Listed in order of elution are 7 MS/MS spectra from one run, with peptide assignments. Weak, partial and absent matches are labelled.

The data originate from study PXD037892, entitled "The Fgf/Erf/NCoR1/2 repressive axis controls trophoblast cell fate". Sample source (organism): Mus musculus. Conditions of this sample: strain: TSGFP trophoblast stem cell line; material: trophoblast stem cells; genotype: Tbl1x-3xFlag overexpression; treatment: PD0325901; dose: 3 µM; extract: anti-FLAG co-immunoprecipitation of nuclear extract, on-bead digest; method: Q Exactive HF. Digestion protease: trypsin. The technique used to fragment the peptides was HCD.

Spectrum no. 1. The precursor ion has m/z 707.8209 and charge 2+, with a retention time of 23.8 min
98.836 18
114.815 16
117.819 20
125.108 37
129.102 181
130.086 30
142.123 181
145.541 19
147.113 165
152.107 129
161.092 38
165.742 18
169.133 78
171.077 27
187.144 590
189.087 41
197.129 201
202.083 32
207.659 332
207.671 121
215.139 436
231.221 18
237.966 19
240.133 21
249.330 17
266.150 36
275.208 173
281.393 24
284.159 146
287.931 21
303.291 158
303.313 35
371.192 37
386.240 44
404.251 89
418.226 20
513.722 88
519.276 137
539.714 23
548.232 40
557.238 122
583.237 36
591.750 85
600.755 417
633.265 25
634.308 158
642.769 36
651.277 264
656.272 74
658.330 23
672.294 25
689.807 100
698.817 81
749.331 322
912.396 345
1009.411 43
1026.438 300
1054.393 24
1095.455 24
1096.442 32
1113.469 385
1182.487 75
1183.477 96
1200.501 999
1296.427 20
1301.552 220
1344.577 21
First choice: LTSSNYDDDEKK
P(correct): 0.99
Mods: none | Error: +0.9 ppm | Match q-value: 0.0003 | Order not shown by the fragments: none
Assignments: 129.102: y1-H2O | 130.086: y1-NH3 | 147.113: y1 | 161.092: internal-TS-CO | 171.077: internal-TS-H2O | 187.144: a2 | 189.087: internal-TS | 197.129: b2-H2O | 202.083: internal-SN | 215.139: b2 | 275.208: y2 | 284.159: b3-H2O | 371.192: b4-H2O | 386.240: y3-H2O | 404.251: y3 | 513.722: y8^2+ | 519.276: y4 | 548.232: y9-H2O^2+ | 557.238: y9^2+ | 591.750: y10-H2O^2+ | 600.755: y10^2+ | 634.308: y5 | 642.769: y11-NH3^2+ | 651.277: y11^2+ | 698.817: prec-H2O^2+ | 749.331: y6 | 912.396: y7 | 1009.411: y8-NH3 | 1026.438: y8 | 1095.455: y9-H2O | 1096.442: y9-NH3 | 1113.469: y9 | 1182.487: y10-H2O | 1183.477: y10-NH3 | 1200.501: y10 | 1301.552: y11

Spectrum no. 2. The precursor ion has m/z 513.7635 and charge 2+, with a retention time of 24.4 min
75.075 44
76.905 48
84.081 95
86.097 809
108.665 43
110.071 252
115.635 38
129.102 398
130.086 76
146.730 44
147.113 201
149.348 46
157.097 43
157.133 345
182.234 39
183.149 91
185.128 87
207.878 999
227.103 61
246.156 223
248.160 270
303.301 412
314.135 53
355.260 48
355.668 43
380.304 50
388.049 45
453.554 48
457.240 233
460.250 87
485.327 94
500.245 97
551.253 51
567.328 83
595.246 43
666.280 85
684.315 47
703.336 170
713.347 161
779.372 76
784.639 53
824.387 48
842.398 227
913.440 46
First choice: LAN(+0.98)NLHDTK
P(correct): 0.60
Lower-ranked matches: LANN(+0.98)LHDTK - 0.40
Source protein: Kinesin-like protein KIF20B (Kif20b, Q80WE4)
Assignments, taking the likeliest candidate: 84.081: K-NH3 immonium | 86.097: L/I immonium | 110.071: H immonium | 129.102: y1-H2O | 130.086: y1-NH3 | 147.113: y1 | 157.133: a2 | 185.128: b2 | 248.160: y2 | 500.245: y4 | 779.372: b7 | 824.387: y7-H2O | 842.398: y7 | 913.440: y8

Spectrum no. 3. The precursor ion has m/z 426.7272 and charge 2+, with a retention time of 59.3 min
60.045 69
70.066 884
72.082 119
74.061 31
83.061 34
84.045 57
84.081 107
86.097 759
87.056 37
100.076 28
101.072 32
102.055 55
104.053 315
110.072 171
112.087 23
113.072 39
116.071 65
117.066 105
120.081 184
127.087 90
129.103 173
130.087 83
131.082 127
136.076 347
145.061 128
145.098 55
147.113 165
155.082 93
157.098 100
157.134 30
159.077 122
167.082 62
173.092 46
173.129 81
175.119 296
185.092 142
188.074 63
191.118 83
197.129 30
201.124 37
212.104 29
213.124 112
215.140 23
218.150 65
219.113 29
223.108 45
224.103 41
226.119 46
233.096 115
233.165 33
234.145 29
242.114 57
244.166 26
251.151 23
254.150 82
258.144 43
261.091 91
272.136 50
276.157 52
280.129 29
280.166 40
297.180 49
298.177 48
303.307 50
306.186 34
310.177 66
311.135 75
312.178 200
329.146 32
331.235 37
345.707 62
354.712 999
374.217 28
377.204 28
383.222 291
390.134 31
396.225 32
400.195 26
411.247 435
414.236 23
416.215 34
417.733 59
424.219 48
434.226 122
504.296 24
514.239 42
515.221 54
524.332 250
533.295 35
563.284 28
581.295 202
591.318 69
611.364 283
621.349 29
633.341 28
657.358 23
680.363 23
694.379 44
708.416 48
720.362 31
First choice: ASIFGTEK
P(correct): 0.95
Mods: none | Error: +1.1 ppm | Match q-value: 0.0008 | Order not shown by the fragments: A1-S2
Assignments: 60.045: S immonium | 74.061: T immonium | 84.045: E-H2O immonium | 84.081: K-NH3 immonium | 86.097: L/I immonium | 102.055: E immonium | 120.081: F immonium | 129.103: y1-H2O | 130.087: y1-NH3 | 131.082: a2 | 147.113: y1 | 159.077: b2 | 244.166: a3 | 254.150: b3-H2O | 258.144: y2-H2O | 276.157: y2 | 377.204: y3 | 416.215: y4-H2O | 434.226: y4 | 563.284: y5-H2O | 581.295: y5 | 694.379: y6

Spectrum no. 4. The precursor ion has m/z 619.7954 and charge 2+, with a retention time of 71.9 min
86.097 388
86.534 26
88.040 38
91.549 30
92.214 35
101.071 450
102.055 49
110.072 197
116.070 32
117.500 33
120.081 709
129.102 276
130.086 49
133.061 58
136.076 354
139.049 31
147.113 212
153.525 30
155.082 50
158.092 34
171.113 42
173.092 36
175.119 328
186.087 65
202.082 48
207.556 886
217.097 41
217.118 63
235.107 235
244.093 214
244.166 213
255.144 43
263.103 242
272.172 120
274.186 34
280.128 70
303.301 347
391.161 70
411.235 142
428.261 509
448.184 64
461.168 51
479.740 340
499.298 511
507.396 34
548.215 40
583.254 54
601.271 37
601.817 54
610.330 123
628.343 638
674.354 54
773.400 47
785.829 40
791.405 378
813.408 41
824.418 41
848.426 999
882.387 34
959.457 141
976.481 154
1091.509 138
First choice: FDQGYEAPGVR
P(correct): 0.99
Mods: none | Error: +2.8 ppm | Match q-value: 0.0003 | Source protein: Pre-mRNA-splicing factor SPF27 (Bcas2, Q9D287) | Order not shown by the fragments: P8-G9
Assignments: 88.040: D immonium | 101.071: Q immonium | 102.055: E immonium | 120.081: F immonium | 136.076: Y immonium | 155.082: internal-PG | 158.092: y1-NH3 | 175.119: y1 | 186.087: internal-QG | 235.107: a2 | 244.093: internal-DQ | 263.103: b2 | 274.186: y2 | 391.161: b3 | 411.235: y4-NH3 | 428.261: y4 | 448.184: b4 | 479.740: y9-H2O^2+ | 499.298: y5 | 610.330: y6-H2O | 628.343: y6 | 773.400: y7-H2O | 791.405: y7 | 848.426: y8 | 959.457: y9-NH3 | 976.481: y9 | 1091.509: y10

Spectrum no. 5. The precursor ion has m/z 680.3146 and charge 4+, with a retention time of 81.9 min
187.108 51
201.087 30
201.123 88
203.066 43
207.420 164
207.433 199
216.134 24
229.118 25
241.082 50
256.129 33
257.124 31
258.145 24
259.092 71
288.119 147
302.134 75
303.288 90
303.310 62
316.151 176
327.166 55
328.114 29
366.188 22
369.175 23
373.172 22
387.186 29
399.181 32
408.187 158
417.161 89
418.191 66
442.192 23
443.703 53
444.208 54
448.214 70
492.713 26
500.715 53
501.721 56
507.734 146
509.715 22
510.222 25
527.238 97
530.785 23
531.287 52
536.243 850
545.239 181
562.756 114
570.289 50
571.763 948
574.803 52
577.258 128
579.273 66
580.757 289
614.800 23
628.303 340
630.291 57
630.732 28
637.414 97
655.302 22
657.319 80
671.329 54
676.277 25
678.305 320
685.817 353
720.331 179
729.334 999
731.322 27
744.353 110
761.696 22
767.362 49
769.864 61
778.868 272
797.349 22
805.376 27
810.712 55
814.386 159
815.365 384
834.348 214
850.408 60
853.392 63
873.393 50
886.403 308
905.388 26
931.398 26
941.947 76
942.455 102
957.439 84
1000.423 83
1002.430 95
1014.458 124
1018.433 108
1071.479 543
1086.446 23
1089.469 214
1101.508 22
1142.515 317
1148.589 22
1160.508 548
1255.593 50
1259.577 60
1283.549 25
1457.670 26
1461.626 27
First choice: SAEESSKDPSAAVSDLAGGAAHTESADR picked at isotope +2
P(correct): 0.99
Mods: none | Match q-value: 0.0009 | Source protein: Protein ELYS (Ahctf1, Q8CJF7) | Order not shown by the fragments: S1-A2, S5-D8, S25-R28
Assignments: 187.108: internal-VS | 201.087: internal-AE | 201.123: internal-DL-CO | 203.066: internal-SD | 216.134: internal-SK | 229.118: internal-DL | 241.082: internal-EE-H2O | 256.129: internal-PSA | 257.124: internal-AGGA | 258.145: internal-AVS | 259.092: internal-EE | 288.119: b3 | 302.134: internal-VSD | 316.151: internal-SDL | 327.166: internal-PSAA | 373.172: internal-AVSD | 387.186: internal-SDLA | 399.181: y7-H2O^2+ | 408.187: y7^2+ | 417.161: b4 | 418.191: internal-SSKD | 443.703: y8^2+ | 444.208: y8^2+ M+1 | 448.214: y4 | 500.715: b10-H2O^2+ | 507.734: y10^2+ | 509.715: b10^2+ | 510.222: b10^2+ M+1 | 527.238: y11-H2O^2+ | 536.243: y11^2+ | 545.239: b11^2+ | 562.756: y12-H2O^2+ | 571.763: y12^2+ | 577.258: y5 | 580.757: b12^2+ | 628.303: y13^2+ | 630.291: b13^2+ | 678.305: y6 | 685.817: y14^2+ | 720.331: y15-H2O^2+ | 729.334: y15^2+ | 731.322: b15^2+ | 767.362: y24^3+ | 769.864: y16-H2O^2+ | 778.868: y16^2+ | 797.349: y7-H2O | 805.376: y17-H2O^2+ | 814.386: y17^2+ | 815.365: y7 | 834.348: b8 | 853.392: y26^3+ | 886.403: y8 | 931.398: b9 | 941.947: y20^2+ | 942.455: y20^2+ M+1 | 957.439: y9 | 1000.423: b10-H2O | 1014.458: y10 | 1018.433: b10 | 1071.479: y11 | 1089.469: b11 | 1142.515: y12 | 1160.508: b12 | 1255.593: y13 | 1259.577: b13 | 1457.670: y15 | 1461.626: b15

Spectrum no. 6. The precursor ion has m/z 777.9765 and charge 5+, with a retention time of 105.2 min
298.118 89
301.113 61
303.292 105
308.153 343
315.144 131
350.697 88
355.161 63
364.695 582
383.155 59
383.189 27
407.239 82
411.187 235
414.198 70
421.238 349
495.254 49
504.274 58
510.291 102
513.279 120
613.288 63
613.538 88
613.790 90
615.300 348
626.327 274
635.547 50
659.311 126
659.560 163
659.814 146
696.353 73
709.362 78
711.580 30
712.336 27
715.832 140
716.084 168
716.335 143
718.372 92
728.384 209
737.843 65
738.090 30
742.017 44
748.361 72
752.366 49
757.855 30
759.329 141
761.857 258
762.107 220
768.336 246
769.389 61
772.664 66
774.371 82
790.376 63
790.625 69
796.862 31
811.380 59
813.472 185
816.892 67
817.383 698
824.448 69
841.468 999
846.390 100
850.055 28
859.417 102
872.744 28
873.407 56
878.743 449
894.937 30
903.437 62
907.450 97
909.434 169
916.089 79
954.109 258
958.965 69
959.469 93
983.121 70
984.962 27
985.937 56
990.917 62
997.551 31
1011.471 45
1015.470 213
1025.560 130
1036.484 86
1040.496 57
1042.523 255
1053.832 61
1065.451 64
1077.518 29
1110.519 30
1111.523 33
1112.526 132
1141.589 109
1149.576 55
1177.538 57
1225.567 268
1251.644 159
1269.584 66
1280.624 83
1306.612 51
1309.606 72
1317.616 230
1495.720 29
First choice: RSFSHLLPSPEPSPEGSYVGQHSQGLGGHYADSYLK picked at isotope +1
P(correct): 0.99
Mods: none | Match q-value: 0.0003 | Order not shown by the fragments: R1-H5, P10-E11, P14-E15, G16-S17, G20-Q21, S23-Q24, G25-L26, G27-H29, A31-D32, S33-K36
Assignments: 308.153: b5^2+ | 364.695: b6^2+ | 411.187: internal-PSPE | 421.238: b7^2+ | 504.274: b9-H2O^2+ | 510.291: y4 | 513.279: b9^2+ | 615.300: b5 | 626.327: b11^2+ | 696.353: y6 | 709.362: b13-H2O^2+ | 718.372: b13^2+ | 728.384: b6 | 742.017: y21^3+ | 748.361: y14^2+ | 774.371: prec-NH3^5+ | 813.472: a7 | 816.892: y15^2+ | 817.383: y23^3+ | 824.448: b7-NH3 | 841.468: b7 | 846.390: y24^3+ | 859.417: y7 | 878.743: y25^3+ | 894.937: b17-NH3^2+ | 903.437: b17^2+ | 909.434: y17^2+ | 954.109: y27^3+ | 958.965: y18^2+ | 959.469: y18^2+ M+1 | 983.121: y28^3+ | 997.551: a9 | 1015.470: y29^3+ | 1025.560: b9 | 1040.496: y19^2+ | 1110.519: y10 | 1111.523: y10 M+1 | 1112.526: y21^2+ | 1225.567: y23^2+ | 1251.644: b11 | 1280.624: y12 | 1317.616: y25^2+ | 1495.720: y14

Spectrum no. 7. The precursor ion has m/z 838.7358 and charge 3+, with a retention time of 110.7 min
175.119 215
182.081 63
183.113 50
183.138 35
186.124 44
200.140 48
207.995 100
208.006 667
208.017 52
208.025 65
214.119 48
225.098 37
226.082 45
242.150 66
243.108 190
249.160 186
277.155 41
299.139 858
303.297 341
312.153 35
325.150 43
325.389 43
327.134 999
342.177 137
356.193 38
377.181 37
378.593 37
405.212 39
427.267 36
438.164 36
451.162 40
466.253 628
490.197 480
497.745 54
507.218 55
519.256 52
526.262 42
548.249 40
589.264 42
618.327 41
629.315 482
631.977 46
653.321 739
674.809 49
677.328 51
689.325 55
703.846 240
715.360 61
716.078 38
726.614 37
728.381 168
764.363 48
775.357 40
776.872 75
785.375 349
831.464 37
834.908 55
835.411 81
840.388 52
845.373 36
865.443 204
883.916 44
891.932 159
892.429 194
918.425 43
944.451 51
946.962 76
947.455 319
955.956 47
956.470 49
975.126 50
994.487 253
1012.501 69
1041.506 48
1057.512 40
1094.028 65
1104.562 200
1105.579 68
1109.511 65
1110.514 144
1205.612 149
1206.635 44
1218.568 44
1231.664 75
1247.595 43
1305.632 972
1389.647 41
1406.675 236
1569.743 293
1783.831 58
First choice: YYYIQNVYTPVDEHVYPGHR picked at isotope +1
P(correct): 0.99
Mods: none | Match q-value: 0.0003 | Source protein: Retrotransposon-derived protein PEG10 (Peg10, Q7TN75) | Order not shown by the fragments: P10-V11, P17-H19
Assignments: 175.119: y1 | 186.124: internal-NV-CO | 214.119: internal-NV | 242.150: internal-IQ | 243.108: internal-QN | 249.160: internal-YI-CO | 277.155: internal-YI | 299.139: a2 | 312.153: internal-PVD | 327.134: b2 | 342.177: internal-QNV | 356.193: internal-IQN | 377.181: internal-NVY | 405.212: internal-YIQ | 466.253: y4 | 490.197: b3 | 497.745: y8^2+ | 519.256: internal-YIQN | 629.315: y5 | 653.321: y11^2+ | 677.328: internal-PVDEHV | 703.846: y12^2+ | 728.381: y6 | 785.375: y13^2+ | 834.908: y14^2+ | 835.411: y14^2+ M+1 | 845.373: b6 | 865.443: y7 | 891.932: y15^2+ | 892.429: y15^2+ M+1 | 944.451: b7 | 946.962: y16-H2O^2+ | 947.455: y16-NH3^2+ | 955.956: y16^2+ | 994.487: y8 | 1012.501: y17^2+ | 1094.028: y18^2+ | 1109.511: y9 | 1110.514: y9 M+1 | 1389.647: y12-NH3 | 1406.675: y12 | 1569.743: y13